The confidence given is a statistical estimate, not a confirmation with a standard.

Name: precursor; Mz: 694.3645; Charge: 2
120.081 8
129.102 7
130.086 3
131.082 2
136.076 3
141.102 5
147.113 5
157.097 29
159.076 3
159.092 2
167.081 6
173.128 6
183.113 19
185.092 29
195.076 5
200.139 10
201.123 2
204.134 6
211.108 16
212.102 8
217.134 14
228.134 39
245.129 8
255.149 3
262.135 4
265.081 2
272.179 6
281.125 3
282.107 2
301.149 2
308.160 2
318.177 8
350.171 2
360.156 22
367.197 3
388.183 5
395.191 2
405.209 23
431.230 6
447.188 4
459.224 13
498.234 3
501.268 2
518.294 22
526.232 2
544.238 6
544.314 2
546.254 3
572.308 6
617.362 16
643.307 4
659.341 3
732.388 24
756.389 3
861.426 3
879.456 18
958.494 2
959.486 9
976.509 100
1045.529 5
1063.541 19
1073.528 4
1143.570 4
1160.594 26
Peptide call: INPSPFDVLSNGK (secure)
Formula: C62H98N16O20 | Calculated monoisotopic mass: 1386.7143 Da | Bond coverage: 11 of 12 | Neutral mass: 1386.714 Da | Stretches of unproven order: I1-N2
Annotation:
120.081,imm(F)
129.102,y1-18
130.086,y1-17
147.113,y1
157.097,PS-28 internal
167.081,PS-18 internal
173.128,LS-28 internal
183.113,LS-18 internal
185.092,PS internal
200.139,a2
201.123,LS internal
204.134,y2
211.108,b2-17
212.102,NP internal
217.134,PF-28 internal
228.134,b2
245.129,PF internal
301.149,y3-17
308.160,b3-17
318.177,y3
360.156,PFD internal
388.183,y4-17
395.191,b4-17
405.209,y4
431.230,y8-18^2
447.188,SPFD internal
459.224,PFDV internal
501.268,y5-17
518.294,y5
544.238,PSPFD internal
572.308,PFDVL internal
617.362,y6
643.307,PSPFDV internal
659.341,PFDVLS internal
732.388,y7
879.456,y8
958.494,y9-18
959.486,y9-17
976.509,y9
1045.529,y10-18
1063.541,y10
1143.570,y11-17
1160.594,y11

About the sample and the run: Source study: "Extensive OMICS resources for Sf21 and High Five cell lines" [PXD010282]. Species in the dataset: Spodoptera frugiperda and Trichoplusia ni. Experimental condition: strain: Sf21; material: cells; extract: tryptic peptides, high pH reversed-phase prefractionated; method: MaxQuant Andromeda peak list, HCD FTMS. Enzyme used for proteolysis: trypsin. Where isotope peaks gave a fragment's charge, it was converted to its singly charged m/z.